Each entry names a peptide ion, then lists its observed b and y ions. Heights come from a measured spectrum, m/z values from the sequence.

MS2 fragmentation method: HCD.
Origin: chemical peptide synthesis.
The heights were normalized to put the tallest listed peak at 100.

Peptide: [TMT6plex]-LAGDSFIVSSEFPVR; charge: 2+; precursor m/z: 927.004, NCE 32
	m/z: 175.119, rel: 34, label: y1
	m/z: 274.187, rel: 1, label: y2
	m/z: 343.254, rel: 68, label: b1
	m/z: 371.240, rel: 21, label: y3
	m/z: 414.291, rel: 50, label: b2
	m/z: 471.313, rel: 12, label: b3
	m/z: 518.309, rel: 73, label: y4
	m/z: 586.340, rel: 100, label: b4
	m/z: 647.351, rel: 4, label: y5
	m/z: 673.372, rel: 16, label: b5
	m/z: 734.383, rel: 8, label: y6
	m/z: 820.440, rel: 35, label: b6
	m/z: 821.415, rel: 26, label: y7
	m/z: 920.484, rel: 22, label: y8
	m/z: 933.524, rel: 39, label: b7
	m/z: 1032.593, rel: 29, label: b8
	m/z: 1033.568, rel: 23, label: y9
	m/z: 1119.625, rel: 10, label: b9
	m/z: 1180.636, rel: 12, label: y10
	m/z: 1206.657, rel: 4, label: b10
	m/z: 1267.668, rel: 74, label: y11
	m/z: 1335.699, rel: 30, label: b11
	m/z: 1382.695, rel: 8, label: y12
	m/z: 1439.717, rel: 29, label: y13
	m/z: 1482.768, rel: 18, label: b12
	m/z: 1510.754, rel: 53, label: y14
	m/z: 1678.889, rel: 9, label: b14

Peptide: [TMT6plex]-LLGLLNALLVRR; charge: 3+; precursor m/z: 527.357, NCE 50
	m/z: 175.119, rel: 63, label: y1
	m/z: 272.190, rel: 1, label: y4 2+
	m/z: 328.732, rel: 2, label: y5 2+
	m/z: 331.220, rel: 2, label: y2
	m/z: 343.254, rel: 52, label: b1
	m/z: 364.250, rel: 1, label: y6 2+
	m/z: 421.272, rel: 1, label: y7 2+
	m/z: 430.288, rel: 4, label: y3
	m/z: 456.338, rel: 30, label: b2
	m/z: 477.814, rel: 1, label: y8 2+
	m/z: 513.360, rel: 100, label: b3
	m/z: 543.373, rel: 5, label: y4
	m/z: 562.867, rel: 1, label: y10 2+
	m/z: 619.409, rel: 2, label: y11 2+
	m/z: 626.444, rel: 47, label: b4
	m/z: 656.457, rel: 2, label: y5
	m/z: 727.494, rel: 2, label: y6
	m/z: 739.528, rel: 11, label: b5
	m/z: 841.537, rel: 1, label: y7
	m/z: 853.571, rel: 7, label: b6
	m/z: 924.608, rel: 1, label: b7

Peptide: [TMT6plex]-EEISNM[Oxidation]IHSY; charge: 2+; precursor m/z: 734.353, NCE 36
	m/z: 182.081, rel: 3, label: y1
	m/z: 269.113, rel: 5, label: y2
	m/z: 359.213, rel: 8, label: b1
	m/z: 406.172, rel: 30, label: y3
	m/z: 488.255, rel: 28, label: b2
	m/z: 519.256, rel: 2, label: y4
	m/z: 600.300, rel: 5, label: b8 2+
	m/z: 601.339, rel: 29, label: b3
	m/z: 643.816, rel: 6, label: b9 2+
	m/z: 688.371, rel: 23, label: b4
	m/z: 802.414, rel: 100, label: b5
	m/z: 949.450, rel: 59, label: b6
	m/z: 1062.534, rel: 24, label: b7

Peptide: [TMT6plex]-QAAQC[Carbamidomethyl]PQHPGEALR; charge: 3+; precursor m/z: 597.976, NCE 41
	m/z: 175.119, rel: 28, label: y1
	m/z: 321.682, rel: 4, label: y6 2+
	m/z: 358.229, rel: 13, label: b1
	m/z: 359.240, rel: 11, label: y3
	m/z: 390.212, rel: 3, label: y7 2+
	m/z: 429.266, rel: 26, label: b2
	m/z: 500.303, rel: 36, label: b3
	m/z: 545.304, rel: 15, label: y5
	m/z: 628.362, rel: 47, label: b4
	m/z: 642.357, rel: 100, label: y6
	m/z: 779.416, rel: 19, label: y7
	m/z: 788.392, rel: 36, label: b5
	m/z: 1004.527, rel: 12, label: y9
	m/z: 1013.504, rel: 14, label: b7
	m/z: 1164.558, rel: 3, label: y10

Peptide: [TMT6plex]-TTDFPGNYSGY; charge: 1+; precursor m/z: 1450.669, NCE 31
	m/z: 331.218, rel: 6, label: b1
	m/z: 432.266, rel: 5, label: b2
	m/z: 547.292, rel: 100, label: b3
	m/z: 694.361, rel: 41, label: b4
	m/z: 757.315, rel: 18, label: y7
	m/z: 791.414, rel: 5, label: b5
	m/z: 848.435, rel: 8, label: b6
	m/z: 904.384, rel: 5, label: y8
	m/z: 962.478, rel: 23, label: b7
	m/z: 1125.541, rel: 10, label: b8
	m/z: 1212.573, rel: 6, label: b9
	m/z: 1269.595, rel: 5, label: b10

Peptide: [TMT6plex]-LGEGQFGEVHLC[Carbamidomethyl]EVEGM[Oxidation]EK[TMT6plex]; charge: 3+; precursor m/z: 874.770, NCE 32
	m/z: 343.254, rel: 10, label: b1
	m/z: 376.276, rel: 30, label: y1
	m/z: 400.276, rel: 3, label: b2
	m/z: 505.318, rel: 11, label: y2
	m/z: 529.318, rel: 10, label: b3
	m/z: 586.340, rel: 3, label: b4
	m/z: 642.333, rel: 100, label: b10 2+
	m/z: 652.354, rel: 4, label: y3
	m/z: 670.325, rel: 1, label: y9 2+
	m/z: 698.875, rel: 37, label: b11 2+
	m/z: 709.375, rel: 27, label: y4
	m/z: 714.398, rel: 21, label: b5
	m/z: 738.855, rel: 19, label: y10 2+
	m/z: 778.890, rel: 28, label: b12 2+
	m/z: 788.389, rel: 7, label: y11 2+
	m/z: 838.418, rel: 27, label: y5
	m/z: 843.411, rel: 52, label: b13 2+
	m/z: 861.467, rel: 13, label: b6
	m/z: 881.421, rel: 2, label: y13 2+
	m/z: 892.946, rel: 27, label: b14 2+
	m/z: 918.488, rel: 9, label: b7
	m/z: 937.486, rel: 15, label: y6
	m/z: 957.467, rel: 23, label: b15 2+
	m/z: 985.978, rel: 6, label: b16 2+
	m/z: 1047.531, rel: 69, label: b8
	m/z: 1059.495, rel: 2, label: b17 2+
	m/z: 1066.529, rel: 11, label: y7
	m/z: 1124.017, rel: 2, label: b18 2+
	m/z: 1140.527, rel: 2, label: y18 2+
	m/z: 1146.599, rel: 68, label: b9
	m/z: 1226.559, rel: 25, label: y8
	m/z: 1283.658, rel: 8, label: b10
	m/z: 1339.644, rel: 14, label: y9
	m/z: 1396.742, rel: 3, label: b11
	m/z: 1476.702, rel: 4, label: y10
	m/z: 1575.771, rel: 2, label: y11

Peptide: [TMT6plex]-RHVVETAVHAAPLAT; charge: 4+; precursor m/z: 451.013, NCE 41
	m/z: 120.066, rel: 27, label: y1
	m/z: 191.103, rel: 3, label: y2
	m/z: 262.169, rel: 1, label: b2 2+
	m/z: 311.703, rel: 2, label: b3 2+
	m/z: 361.237, rel: 3, label: b4 2+
	m/z: 386.271, rel: 2, label: b1
	m/z: 420.245, rel: 26, label: b9 3+
	m/z: 425.758, rel: 10, label: b5 2+
	m/z: 443.924, rel: 8, label: b10 3+
	m/z: 467.604, rel: 2, label: b11 3+
	m/z: 476.282, rel: 21, label: b6 2+
	m/z: 511.801, rel: 89, label: b7 2+
	m/z: 561.335, rel: 100, label: b8 2+
	m/z: 629.865, rel: 8, label: b9 2+
	m/z: 665.383, rel: 2, label: b10 2+
	m/z: 1022.594, rel: 6, label: b7
	m/z: 1121.663, rel: 5, label: b8